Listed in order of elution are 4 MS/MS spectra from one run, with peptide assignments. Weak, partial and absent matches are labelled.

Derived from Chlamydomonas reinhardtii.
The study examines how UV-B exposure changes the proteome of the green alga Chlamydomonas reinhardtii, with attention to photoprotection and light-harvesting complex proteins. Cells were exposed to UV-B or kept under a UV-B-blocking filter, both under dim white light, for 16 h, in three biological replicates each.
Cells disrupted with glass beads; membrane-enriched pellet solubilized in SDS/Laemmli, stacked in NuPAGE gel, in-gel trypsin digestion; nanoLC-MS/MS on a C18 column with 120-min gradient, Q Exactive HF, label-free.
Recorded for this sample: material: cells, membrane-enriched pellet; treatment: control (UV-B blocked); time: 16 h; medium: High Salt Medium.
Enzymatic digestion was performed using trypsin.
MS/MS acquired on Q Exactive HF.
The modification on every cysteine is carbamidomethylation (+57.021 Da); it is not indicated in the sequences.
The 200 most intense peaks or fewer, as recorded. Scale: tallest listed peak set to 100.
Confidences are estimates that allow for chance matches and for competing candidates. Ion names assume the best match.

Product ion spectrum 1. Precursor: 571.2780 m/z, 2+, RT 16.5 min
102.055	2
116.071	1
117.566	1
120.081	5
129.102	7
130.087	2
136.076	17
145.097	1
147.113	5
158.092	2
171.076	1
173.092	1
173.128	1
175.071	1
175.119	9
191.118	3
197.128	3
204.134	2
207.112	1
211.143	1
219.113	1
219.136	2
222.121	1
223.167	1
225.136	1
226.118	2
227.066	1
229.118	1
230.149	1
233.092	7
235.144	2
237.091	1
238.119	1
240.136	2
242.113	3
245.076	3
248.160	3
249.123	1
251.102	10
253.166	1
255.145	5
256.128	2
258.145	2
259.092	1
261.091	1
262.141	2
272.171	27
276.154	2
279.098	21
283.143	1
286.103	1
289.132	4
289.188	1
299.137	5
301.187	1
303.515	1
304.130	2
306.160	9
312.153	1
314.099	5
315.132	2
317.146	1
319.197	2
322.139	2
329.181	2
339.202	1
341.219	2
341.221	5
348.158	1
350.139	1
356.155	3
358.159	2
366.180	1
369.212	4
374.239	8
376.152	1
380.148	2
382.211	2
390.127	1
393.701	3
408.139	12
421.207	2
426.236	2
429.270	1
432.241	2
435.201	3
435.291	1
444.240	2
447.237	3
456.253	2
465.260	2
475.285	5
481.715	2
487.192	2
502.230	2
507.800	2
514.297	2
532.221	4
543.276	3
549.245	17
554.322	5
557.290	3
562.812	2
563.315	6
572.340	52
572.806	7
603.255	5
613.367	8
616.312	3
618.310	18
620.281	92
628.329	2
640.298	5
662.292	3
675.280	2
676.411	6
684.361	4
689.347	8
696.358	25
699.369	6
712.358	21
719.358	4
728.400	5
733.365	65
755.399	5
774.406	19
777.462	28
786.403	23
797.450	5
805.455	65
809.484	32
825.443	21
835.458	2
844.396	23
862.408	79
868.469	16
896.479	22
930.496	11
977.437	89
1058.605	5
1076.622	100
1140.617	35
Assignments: 102.055 (imm(E)); 129.102 (y1-18); 130.087 (y1-17); 147.113 (y1); 226.118 (int GPA); 242.113 (b2); 262.141 (y2); 283.143 (int GGPA); 299.137 (b3); 315.132 (int AGEG); 356.155 (b4); 393.701 (y8(2+)); 432.241 (y4); 435.201 (b5-18); 543.276 (y5-18); 618.310 (y6); 689.347 (y7); 786.403 (y8); 862.408 (b10-18); 977.437 (b11-18)
Proposed sequence: [+27.9949]-VNGGPAGEGLDK [0.90]
Modified residues: formylation on the N-terminus; Molecular formula: C47H76N14O19; Precursor error: +0.3 ppm; Intensity explained: 21%; Species: Chlamydomonas reinhardtii; Precursor neutral mass: 1140.541 Da

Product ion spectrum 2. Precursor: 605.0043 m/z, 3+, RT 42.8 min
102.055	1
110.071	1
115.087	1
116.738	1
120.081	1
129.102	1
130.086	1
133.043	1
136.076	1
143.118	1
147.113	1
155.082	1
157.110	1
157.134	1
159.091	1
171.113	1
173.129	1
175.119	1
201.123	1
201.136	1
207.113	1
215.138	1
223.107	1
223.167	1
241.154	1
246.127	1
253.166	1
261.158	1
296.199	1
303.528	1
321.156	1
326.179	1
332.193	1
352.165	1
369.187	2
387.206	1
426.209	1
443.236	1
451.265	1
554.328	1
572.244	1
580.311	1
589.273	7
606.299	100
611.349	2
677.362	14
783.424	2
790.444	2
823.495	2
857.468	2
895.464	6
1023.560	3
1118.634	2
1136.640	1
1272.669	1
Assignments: 102.055 (imm(E)); 136.076 (imm(Y)); 157.110 (y1-18); 175.119 (y1); 215.138 (int LT); 241.154 (b2); 321.156 (y2-17); 451.265 (y3); 580.311 (y4); 677.362 (y5); 790.444 (y6); 895.464 (b8); 1023.560 (b9); 1118.634 (b10-18); 1136.640 (b10)
Proposed sequence: [+27.9949]-VLTRPNADKLPEIYR [0.90]
Modified residues: formylation on the N-terminus; Molecular formula: C81H133N23O24; Precursor error: +0.9 ppm; Intensity explained: 20%; Species: Chlamydomonas reinhardtii; Precursor neutral mass: 1811.991 Da

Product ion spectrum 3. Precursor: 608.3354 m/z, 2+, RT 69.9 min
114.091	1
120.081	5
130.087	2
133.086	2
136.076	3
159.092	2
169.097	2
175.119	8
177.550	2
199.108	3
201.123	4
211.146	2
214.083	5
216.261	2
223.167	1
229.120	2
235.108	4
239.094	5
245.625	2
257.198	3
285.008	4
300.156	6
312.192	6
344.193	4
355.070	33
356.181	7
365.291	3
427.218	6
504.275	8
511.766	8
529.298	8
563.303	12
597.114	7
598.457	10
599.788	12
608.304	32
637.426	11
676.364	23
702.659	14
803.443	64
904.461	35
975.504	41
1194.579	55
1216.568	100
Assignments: 175.119 (y1); 199.108 (b2); 312.192 (b3); 427.218 (b4); 504.275 (y4); 676.364 (y6)
Proposed sequence: [+27.9949]-VALDLATTVER [0.75]
Precursor neutral mass: 1214.656 Da

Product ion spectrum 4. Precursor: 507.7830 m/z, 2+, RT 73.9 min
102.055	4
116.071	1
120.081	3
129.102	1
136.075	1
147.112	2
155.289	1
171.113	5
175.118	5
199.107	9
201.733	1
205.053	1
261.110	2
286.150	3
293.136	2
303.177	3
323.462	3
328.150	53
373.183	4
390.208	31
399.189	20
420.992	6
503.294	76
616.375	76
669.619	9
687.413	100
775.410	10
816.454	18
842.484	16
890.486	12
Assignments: 102.055 (imm(E)); 171.113 (a2); 175.118 (y1); 199.107 (b2); 286.150 (y2-17); 303.177 (y2); 328.150 (b3); 373.183 (y3-17); 390.208 (y3); 399.189 (b4); 503.294 (y4); 616.375 (y5); 687.413 (y6); 816.454 (y7)
Proposed sequence: [+27.9949]-GLEAILSQR [0.90]
Modified residues: formylation on the N-terminus; Molecular formula: C43H75N13O15; Precursor error: +0.9 ppm; Intensity explained: 85%; Species: Chlamydomonas reinhardtii; Precursor neutral mass: 1013.551 Da